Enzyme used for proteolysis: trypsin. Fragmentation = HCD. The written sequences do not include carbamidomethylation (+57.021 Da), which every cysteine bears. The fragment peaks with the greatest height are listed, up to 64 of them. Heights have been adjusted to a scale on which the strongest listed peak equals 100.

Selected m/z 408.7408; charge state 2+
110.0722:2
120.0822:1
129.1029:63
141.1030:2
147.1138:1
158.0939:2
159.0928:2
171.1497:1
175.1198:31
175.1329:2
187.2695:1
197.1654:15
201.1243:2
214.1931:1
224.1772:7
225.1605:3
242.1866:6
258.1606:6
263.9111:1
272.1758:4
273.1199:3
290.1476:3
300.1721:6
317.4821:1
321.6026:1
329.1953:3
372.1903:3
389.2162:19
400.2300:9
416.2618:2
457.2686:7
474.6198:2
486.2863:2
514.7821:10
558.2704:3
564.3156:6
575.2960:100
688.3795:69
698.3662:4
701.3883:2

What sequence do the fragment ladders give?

The neutral mass of the precursor (m/z 408.7408, 2+) is 815.467 Da.

Series: y; read from: C-terminus; start: water plus a proton (19.018):
y1 175.1198: +156.1020 = R
y2 290.1476: +115.0278 = D
y3 389.2162: +99.0686 = V
y4 575.2960: +186.0798 = W
y5 688.3795: +113.0835 = L/I
Subtract the last y ion from the whole peptide (MH+): 128.09 = K

Sequence matched: KLWVDR (theoretical mass 815.465 Da). These steps cannot tell L from I.

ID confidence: 0.99
Ion assignments: {"y1-17": 158.0939, "imm(W)": 159.0928, "y1": 175.1198, "a2": 214.1931, "b2-18": 224.1772, "b2-17": 225.1605, "b2": 242.1866, "internal LW-28": 272.1758, "y2-17": 273.1199, "y2": 290.1476, "internal LW": 300.1721, "y3-17": 372.1903, "y3": 389.2162, "parent-17(2+)": 400.2300, "y4-17": 558.2704, "y4": 575.2960, "y5": 688.3795}